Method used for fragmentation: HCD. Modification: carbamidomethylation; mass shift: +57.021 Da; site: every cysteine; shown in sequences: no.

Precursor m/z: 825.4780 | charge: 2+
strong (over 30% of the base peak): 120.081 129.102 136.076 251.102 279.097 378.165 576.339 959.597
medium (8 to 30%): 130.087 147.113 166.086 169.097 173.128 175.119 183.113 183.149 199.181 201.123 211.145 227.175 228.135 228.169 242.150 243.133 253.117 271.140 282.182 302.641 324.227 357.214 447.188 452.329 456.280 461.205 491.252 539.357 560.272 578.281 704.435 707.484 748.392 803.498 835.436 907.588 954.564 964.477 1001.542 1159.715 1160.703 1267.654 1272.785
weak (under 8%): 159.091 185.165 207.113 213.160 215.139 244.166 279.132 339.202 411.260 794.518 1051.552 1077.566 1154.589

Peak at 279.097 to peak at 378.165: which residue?
Observed 99.068, residue mass 99.068, matched to valine (V).

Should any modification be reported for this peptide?
No, there is none to report.

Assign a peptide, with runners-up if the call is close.
DYVISLGVVKPLLSF
Confidence: 99%

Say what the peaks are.
  120.08 immonium F
  136.08 immonium Y
  166.09 y1
  173.13 int IS-CO
  183.11 int IS-H2O
  183.15 int PL-CO
  185.17 int VI-CO
  199.18 int LL-CO
  201.12 int IS
  211.15 int PL
  213.16 int VI
  227.18 int LL
  228.17 int VK
  251.10 a2
  253.12 y2
  279.10 b2
  324.23 int PLL
  357.21 int SLGV
  378.17 b3
  411.26 int PLLS
  491.25 b4
  560.27 b5-H2O
  576.34 y5
  578.28 b5
  704.44 y6
  748.39 b7
  803.50 y7
  959.60 y9
  1159.72 y11
  1272.79 y12

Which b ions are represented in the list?
b2, b3, b4, b5 and b7.

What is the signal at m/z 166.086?
m/z 166.086: y1, the last residue (F), charge 1+.

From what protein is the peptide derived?
Importin subunit alpha-3 (KPNA4, O00629), residues 193 to 207; the same sequence is also encoded elsewhere (other genes: 1).

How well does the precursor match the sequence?
From the calculated m/z, 825.4793, an error of -1.5 ppm follows.